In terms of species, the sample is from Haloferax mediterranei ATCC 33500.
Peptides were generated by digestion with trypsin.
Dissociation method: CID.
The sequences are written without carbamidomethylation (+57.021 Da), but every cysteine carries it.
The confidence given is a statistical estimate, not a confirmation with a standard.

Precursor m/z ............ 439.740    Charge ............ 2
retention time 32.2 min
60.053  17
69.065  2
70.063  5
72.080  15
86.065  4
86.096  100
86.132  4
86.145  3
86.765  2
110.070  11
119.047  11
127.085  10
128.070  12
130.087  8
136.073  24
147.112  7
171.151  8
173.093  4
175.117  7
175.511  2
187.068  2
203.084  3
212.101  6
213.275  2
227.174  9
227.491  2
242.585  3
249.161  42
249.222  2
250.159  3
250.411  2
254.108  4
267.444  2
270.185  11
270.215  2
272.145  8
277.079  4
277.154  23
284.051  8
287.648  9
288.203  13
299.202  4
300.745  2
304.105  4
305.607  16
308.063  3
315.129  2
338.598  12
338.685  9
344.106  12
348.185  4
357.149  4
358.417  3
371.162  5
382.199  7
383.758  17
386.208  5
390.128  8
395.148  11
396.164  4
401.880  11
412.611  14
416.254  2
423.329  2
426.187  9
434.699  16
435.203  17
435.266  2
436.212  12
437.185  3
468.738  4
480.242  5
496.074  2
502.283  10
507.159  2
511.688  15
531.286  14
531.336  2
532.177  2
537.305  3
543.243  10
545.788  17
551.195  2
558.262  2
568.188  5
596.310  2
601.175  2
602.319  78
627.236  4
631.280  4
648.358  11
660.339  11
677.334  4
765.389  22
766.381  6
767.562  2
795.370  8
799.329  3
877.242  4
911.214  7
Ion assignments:
86.096,imm L/I
136.073,imm Y
175.117,y1
249.161,a2
277.154,b2
288.203,y2
315.129,int. ADQ
348.185,b3
416.254,y3
531.286,y4
602.319,y5
765.389,y6
Peptide call: LYADQLR - 99%
Elemental formula: C39H63N11O12
Cleavages seen: 6 of 6
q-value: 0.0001
Source protein: RND transporter (HFX_2799, I3R8B3)
Protein positions: 388-394
Stretches of unproven order: none